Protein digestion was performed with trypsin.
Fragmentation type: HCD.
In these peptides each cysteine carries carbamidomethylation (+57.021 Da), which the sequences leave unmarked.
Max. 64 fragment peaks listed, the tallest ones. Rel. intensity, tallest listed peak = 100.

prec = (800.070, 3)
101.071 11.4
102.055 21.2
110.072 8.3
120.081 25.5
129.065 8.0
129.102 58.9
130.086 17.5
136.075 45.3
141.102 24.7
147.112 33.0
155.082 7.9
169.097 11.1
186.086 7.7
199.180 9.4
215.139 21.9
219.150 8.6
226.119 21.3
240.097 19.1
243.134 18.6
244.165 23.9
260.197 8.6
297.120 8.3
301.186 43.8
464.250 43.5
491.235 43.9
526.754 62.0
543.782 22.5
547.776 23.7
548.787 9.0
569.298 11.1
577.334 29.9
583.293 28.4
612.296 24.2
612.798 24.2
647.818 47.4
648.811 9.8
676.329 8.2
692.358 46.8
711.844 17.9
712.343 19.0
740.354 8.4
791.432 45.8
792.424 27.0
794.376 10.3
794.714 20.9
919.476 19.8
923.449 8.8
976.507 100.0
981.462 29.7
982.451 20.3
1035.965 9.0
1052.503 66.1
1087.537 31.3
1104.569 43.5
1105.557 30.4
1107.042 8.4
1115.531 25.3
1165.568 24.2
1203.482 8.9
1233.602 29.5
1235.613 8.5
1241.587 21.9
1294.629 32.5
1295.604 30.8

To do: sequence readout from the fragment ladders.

The precursor has m/z 800.070 and charge 3+, which gives a neutral mass of 2397.188 Da.

The y ions, taken from the C-terminus, build up from water plus a proton (19.018):
y1 147.112: +128.094 = K
y2 244.165: +97.053 = P
y3 301.186: +57.021 = G
y4 464.250: +163.064 = Y
y5 577.334: +113.084 = L/I
y6 692.358: +115.024 = D
y7 791.432: +99.074 = V
y8 919.476: +128.044 = Q
y9 976.507: +57.031 = G
y10 1104.569: +128.062 = Q
y11 1233.602: +129.033 = E
End of the y ladder to MH+: 1164.59 = a gap, left open

For the b series, read from the N-terminus and start from a proton (1.007):
b2 169.097: +168.090 = tentatively A + P, order unknown
b3 226.119: +57.022 = G
b 923.449: +697.330 = a gap, left open
b 1052.503: +129.054 = E
b 1165.568: +113.065 = L/I
b 1294.629: +129.061 = E

What the steps support is [168.090 Da]G[697.330 Da]ELEQGQVDLYGPK; they leave the rest open. L stands for leucine or isoleucine, which have the same mass.

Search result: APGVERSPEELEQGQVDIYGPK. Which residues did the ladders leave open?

The gap of 168.090 is AP, calculated 168.090.
The gap of 697.330 is VERSPE, calculated 697.340.
Calculated mass 2397.181 Da; observed 2397.188 Da.

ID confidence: 99%
Peak annotations: y(9) 976.507, b(10) 1052.503, b(10)²⁺ 526.754, y(1)-H2O 129.102, b(12)²⁺ 647.818, y(6) 692.358, y(7) 791.432, imm. Y 136.075, y(3) 301.186, y(4) 464.250, y(10) 1104.569, y(1) 147.112, b(12) 1294.629, y(10)-NH3 1087.537, y(5) 577.334, y(11) 1233.602, b(11)²⁺ 583.293, y(20)²⁺ 1115.531, a(2) 141.102, b(11) 1165.568, y(2) 244.165, y(10)-H2O²⁺ 543.782, internal-EL-CO 215.139, b(3) 226.119, imm. E 102.055, y(8) 919.476, b(13)²⁺ isotope 712.343, internal-EL 243.134, b(13)²⁺ 711.844, y(1)-NH3 130.086, imm. Q 101.071, b(2) 169.097, y(14)-NH3²⁺ 794.376, b(9) 923.449, y(20)-NH3²⁺ 1107.042, b(14)²⁺ 740.354, internal-PG 155.082, internal-QG 186.086